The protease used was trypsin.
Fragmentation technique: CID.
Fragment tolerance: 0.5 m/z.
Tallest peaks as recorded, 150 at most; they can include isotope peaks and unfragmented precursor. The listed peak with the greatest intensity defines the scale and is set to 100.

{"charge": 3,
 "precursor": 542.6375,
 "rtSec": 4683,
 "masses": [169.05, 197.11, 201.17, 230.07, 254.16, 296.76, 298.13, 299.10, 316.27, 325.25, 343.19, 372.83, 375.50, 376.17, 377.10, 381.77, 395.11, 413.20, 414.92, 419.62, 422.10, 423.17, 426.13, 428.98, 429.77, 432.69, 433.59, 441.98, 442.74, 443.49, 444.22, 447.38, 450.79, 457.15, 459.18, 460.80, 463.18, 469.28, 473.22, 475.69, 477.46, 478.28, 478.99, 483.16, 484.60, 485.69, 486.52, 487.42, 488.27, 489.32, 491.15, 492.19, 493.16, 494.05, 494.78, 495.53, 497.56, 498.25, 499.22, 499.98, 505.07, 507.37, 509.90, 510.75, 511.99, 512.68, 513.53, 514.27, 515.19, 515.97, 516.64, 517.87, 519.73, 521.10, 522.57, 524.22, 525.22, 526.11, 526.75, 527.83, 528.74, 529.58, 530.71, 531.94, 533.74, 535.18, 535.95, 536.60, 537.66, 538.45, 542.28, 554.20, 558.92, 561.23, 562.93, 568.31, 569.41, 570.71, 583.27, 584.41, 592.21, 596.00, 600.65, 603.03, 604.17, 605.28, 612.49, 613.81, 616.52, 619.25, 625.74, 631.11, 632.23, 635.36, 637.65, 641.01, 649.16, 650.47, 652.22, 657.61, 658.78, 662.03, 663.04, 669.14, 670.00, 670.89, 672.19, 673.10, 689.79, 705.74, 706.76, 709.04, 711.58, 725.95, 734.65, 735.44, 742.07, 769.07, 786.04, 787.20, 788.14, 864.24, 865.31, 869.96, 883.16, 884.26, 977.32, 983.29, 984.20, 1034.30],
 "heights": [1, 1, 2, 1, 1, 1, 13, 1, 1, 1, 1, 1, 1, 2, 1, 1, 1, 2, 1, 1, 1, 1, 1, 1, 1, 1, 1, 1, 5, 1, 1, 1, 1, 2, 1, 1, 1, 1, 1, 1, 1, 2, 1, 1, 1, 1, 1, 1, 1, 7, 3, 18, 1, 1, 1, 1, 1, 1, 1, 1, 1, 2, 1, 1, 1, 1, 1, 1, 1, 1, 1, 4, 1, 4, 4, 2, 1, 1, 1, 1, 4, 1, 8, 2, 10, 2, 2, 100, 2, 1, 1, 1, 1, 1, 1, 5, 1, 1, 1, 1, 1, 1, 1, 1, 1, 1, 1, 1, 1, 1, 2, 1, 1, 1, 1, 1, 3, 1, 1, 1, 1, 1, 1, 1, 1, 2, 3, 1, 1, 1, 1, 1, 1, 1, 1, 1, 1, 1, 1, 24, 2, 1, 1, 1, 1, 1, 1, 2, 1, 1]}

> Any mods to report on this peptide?
Yes (a TMT 6/10/11-plex tag on the N-terminus and a TMT 6/10/11-plex tag on K10).

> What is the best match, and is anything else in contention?
(tmt)-LMEFNLGTDK(tmt), probability 0.99

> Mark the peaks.
mz,ion
376.17,y1
377.10,y1 M+1
489.32,b6^2+
491.15,y2
517.87,b7^2+
536.60,p-18^3+
649.16,y4

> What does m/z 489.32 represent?
m/z 489.32, ion b6^2+, the first 6 residues (LMEFNL), charge 2+.

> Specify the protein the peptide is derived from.
Exocyst complex component 5 (Exoc5, Q3TPX4), residues 321 to 330.